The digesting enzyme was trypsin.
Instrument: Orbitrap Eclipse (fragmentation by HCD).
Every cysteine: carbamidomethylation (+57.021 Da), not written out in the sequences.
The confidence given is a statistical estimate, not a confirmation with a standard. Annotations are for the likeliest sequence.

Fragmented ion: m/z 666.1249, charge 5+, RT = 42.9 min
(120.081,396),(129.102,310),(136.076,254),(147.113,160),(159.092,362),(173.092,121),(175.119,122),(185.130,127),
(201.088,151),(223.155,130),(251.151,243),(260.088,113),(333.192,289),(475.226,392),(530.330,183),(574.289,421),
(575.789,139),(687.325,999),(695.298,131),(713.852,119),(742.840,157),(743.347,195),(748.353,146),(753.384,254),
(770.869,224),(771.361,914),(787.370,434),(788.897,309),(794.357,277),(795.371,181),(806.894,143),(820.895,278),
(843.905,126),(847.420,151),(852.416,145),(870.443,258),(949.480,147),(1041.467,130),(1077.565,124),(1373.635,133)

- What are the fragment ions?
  {"147.113": "y1+", "333.192": "y2+", "852.416": "y7+", "574.289": "y10++", "1373.635": "y12+", "687.325": "y12++", "787.370": "y14++", "843.905": "y15++", "949.480": "y25+++", "251.151": "b2+", "695.298": "b6+", "794.357": "b7+", "575.789": "b10++", "713.852": "b12++", "771.361": "b13++", "820.895": "b14++", "129.102": "y1-H2O+", "748.353": "y6-NH3+", "742.840": "y13-H2O++", "743.347": "y13-NH3++", "223.155": "a2+", "173.092": "AE-CO internal", "185.130": "IA internal", "201.088": "AE internal", "120.081": "imm(F)", "159.092": "imm(W)"}

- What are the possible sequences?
  HLN(+0.98)DDVVKIDFEDVIAEPEGTHSFDGIWK
Certainty: fairly high

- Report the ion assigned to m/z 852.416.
  m/z 852.416 is assigned as y7+, that is, the last 7 residues (SFDGIWK), charge 1+.

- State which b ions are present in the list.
  b2, b6, b7, b10, b12, b13 and b14.